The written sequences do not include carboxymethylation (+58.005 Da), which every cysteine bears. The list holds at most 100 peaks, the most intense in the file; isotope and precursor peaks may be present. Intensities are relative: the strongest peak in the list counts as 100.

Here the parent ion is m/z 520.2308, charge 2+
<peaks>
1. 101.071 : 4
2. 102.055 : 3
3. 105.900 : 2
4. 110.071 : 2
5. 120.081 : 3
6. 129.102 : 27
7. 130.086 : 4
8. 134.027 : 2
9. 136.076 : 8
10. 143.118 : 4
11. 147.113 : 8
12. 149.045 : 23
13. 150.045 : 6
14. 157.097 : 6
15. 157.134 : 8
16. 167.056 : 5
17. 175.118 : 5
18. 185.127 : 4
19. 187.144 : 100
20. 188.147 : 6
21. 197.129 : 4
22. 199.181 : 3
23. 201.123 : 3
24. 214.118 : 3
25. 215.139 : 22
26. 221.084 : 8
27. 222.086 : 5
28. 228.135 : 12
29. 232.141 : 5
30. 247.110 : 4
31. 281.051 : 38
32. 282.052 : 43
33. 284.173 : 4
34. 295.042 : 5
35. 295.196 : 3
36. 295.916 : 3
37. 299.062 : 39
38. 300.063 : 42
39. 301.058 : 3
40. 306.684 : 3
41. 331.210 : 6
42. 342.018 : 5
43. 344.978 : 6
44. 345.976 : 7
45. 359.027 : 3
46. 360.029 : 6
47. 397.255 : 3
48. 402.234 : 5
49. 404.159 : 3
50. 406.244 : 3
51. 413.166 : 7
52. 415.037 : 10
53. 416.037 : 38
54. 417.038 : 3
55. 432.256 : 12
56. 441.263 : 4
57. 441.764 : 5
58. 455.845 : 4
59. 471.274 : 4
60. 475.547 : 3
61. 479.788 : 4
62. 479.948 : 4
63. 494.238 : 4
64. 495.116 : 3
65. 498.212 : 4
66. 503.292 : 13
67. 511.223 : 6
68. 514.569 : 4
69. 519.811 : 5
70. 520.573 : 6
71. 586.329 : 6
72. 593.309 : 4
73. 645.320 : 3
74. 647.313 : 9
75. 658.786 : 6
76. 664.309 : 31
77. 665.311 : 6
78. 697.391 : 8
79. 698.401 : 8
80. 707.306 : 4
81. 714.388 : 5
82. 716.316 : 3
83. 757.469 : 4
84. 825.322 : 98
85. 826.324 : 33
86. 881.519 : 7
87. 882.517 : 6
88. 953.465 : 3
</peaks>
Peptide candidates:
1. TLCCATVGR (very strong)
Modified residues: only the fixed ones
Mass error: -0.4 ppm
Backbone bonds with an ion: 7 of 8
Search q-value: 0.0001
Precursor neutral mass: 1038.447 Da
Order taken from the database: T1-L2
Ion assignments:
| m/z | ion |
|---|---|
| 175.12 | y1 |
| 187.14 | a2 |
| 188.15 | a2 13C |
| 197.13 | b2-18 |
| 215.14 | b2 |
| 232.14 | y2 |
| 331.21 | y3 |
| 404.16 | y7-18^2+ |
| 413.17 | y7^2+ |
| 432.26 | y4 |
| 503.29 | y5 |
| 511.22 | prec-18^2+ |
| 664.31 | y6 |
| 665.31 | y6 13C |
| 825.32 | y7 |
| 826.32 | y7 13C |

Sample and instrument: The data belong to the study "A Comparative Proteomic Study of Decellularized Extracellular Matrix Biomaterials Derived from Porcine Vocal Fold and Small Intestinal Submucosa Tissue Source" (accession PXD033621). Sampled organism(s): Sus scrofa. The digestion used trypsin. Recorded on Orbitrap Fusion.